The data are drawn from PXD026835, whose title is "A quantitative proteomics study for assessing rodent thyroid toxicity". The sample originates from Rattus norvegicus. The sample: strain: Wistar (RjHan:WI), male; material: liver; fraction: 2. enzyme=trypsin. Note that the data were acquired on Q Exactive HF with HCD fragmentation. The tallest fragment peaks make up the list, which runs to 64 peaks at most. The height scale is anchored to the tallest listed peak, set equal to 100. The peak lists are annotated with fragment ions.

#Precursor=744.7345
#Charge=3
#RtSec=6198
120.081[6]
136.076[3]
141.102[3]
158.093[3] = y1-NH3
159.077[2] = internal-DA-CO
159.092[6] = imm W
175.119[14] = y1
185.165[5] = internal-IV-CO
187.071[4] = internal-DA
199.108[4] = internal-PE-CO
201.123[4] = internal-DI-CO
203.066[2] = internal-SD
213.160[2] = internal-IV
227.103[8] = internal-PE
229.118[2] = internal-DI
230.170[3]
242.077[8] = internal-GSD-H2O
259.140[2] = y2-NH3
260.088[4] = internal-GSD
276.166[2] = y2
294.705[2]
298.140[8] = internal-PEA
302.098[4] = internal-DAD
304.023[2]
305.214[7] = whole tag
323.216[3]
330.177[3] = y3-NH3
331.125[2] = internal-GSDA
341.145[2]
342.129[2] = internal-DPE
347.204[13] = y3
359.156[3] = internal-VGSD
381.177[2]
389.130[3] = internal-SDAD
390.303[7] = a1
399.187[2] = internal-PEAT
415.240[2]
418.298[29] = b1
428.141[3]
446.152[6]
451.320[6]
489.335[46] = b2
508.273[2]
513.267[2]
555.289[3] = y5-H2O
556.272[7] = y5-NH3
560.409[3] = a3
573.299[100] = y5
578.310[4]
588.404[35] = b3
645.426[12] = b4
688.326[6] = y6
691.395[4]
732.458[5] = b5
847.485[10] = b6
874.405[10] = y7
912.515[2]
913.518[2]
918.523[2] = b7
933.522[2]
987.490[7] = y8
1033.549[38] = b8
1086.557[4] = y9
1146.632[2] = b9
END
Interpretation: [+304.2071]-IAVGSDADIVIWDPEATR (near certain, 99%)
Modifications: a TMTpro tag on the N-terminus
Molecular formula: C93[13C]7H159N23[15N]2O32
Theoretical neutral mass: 2231.1759 Da
Precursor mass error: +2.6 ppm
Bond coverage: 16 of 17
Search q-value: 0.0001
Protein match: Dihydropyrimidinase (Dpys, Q63150)
Location: 395-412
Species: Rattus norvegicus
Residues the ladder does not order: P14-E15